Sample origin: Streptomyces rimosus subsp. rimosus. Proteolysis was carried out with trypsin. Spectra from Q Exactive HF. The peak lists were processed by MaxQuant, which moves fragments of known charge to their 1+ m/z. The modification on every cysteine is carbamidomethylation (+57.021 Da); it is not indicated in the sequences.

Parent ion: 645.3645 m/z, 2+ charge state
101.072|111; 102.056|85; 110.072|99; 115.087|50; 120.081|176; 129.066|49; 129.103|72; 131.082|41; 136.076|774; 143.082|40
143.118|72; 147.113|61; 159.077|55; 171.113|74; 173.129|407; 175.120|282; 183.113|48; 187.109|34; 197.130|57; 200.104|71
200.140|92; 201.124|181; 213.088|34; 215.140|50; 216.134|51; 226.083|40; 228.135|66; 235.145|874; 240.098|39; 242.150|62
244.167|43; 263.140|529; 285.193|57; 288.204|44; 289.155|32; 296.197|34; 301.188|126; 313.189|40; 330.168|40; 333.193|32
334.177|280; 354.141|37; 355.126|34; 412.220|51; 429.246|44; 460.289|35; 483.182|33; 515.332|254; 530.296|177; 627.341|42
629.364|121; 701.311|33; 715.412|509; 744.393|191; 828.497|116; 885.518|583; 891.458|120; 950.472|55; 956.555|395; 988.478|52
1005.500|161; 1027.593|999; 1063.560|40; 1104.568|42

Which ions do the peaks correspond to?
175.120,y1 +R
288.204,y2 +L
515.332,y5 +GAV
715.412,y7 +AE
828.497,y8 +L
885.518,y9 +G
956.555,y10 +A
1027.593,y11 +A
263.140,b2 +YV
334.177,b3 +A
235.145,a2
101.072,AG-CO internal
115.087,AA-CO internal
129.066,AG internal
143.082,AA internal
143.118,VA-CO internal
171.113,VA internal
200.104,AAG internal
228.135,GAV internal
242.150,VAA internal
313.189,AAGL internal
102.056,immonium E
136.076,immonium Y

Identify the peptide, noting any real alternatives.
{"YVAAGLAEGAVLR": "very strong, 99%"}

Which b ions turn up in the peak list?
b2 and b3.